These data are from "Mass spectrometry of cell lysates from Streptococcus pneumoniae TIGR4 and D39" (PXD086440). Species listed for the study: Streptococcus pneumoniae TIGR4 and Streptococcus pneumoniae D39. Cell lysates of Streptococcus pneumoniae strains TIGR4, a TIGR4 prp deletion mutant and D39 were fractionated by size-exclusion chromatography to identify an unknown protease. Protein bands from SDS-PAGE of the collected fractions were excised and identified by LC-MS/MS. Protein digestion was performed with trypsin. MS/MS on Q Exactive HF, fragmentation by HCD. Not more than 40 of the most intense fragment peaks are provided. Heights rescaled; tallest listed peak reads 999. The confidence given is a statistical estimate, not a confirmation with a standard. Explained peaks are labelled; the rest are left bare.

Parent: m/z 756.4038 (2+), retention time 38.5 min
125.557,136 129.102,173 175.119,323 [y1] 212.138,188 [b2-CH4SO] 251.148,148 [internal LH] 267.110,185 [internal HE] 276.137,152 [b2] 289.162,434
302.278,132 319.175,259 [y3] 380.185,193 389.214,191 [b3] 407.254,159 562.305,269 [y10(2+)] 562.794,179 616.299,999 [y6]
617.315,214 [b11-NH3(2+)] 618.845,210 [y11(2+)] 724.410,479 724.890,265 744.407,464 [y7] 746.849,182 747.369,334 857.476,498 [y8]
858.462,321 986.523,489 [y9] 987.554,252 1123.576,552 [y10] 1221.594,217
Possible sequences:
1. M[Oxidation]KLHELKPAEGSR: firm
Modified residues: oxidation on M1
Molecular formula: C64H110N20O20S
Theoretical neutral mass: 1510.7926 Da
Error: +0.3 ppm
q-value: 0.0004
Source protein: Large ribosomal subunit protein uL15 (rplO, Q04ML7)
Organism: Streptococcus pneumoniae
Measured neutral mass: 1510.793 Da